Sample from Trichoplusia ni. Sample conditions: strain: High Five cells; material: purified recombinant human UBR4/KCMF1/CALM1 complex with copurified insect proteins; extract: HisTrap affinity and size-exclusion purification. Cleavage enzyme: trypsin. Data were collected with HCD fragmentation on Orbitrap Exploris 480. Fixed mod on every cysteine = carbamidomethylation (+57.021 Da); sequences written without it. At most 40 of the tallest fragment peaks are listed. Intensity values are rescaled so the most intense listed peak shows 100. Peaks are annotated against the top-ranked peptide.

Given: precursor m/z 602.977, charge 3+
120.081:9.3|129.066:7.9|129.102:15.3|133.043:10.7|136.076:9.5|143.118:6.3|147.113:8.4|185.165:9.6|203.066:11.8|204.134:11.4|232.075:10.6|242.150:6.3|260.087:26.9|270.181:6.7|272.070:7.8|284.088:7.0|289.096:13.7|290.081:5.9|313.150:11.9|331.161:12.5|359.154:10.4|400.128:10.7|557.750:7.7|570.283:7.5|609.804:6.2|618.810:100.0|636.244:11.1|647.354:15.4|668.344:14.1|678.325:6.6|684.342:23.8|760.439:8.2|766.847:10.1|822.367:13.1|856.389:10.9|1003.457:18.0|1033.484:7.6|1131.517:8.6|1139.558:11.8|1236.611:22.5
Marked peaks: y1 +K at 147.113, y2 +G at 204.134, y11 at 1139.558, y11 2+ at 570.283, y12 +P at 1236.611, y12 2+ at 618.810, y13 2+ +V at 668.344, b2 +SD at 203.066, b3 +G at 260.087, b4 +V at 359.154, y1-H2O at 129.102, y12-H2O 2+ at 609.804, a4 at 331.161, internal GVI at 270.181, F immonium at 120.081
Likeliest peptide: SDGVIVPGGFGQRGFEGK
Chance of being right: 90%
Modifications: none
Theoretical neutral mass: 1805.9060 Da
Bonds covered: 8 of 17
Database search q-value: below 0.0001
Protein: CTP synthase (LOC113507725, A0A7E5X1B5)
Organism: Trichoplusia ni
Observed mass: 1805.909 Da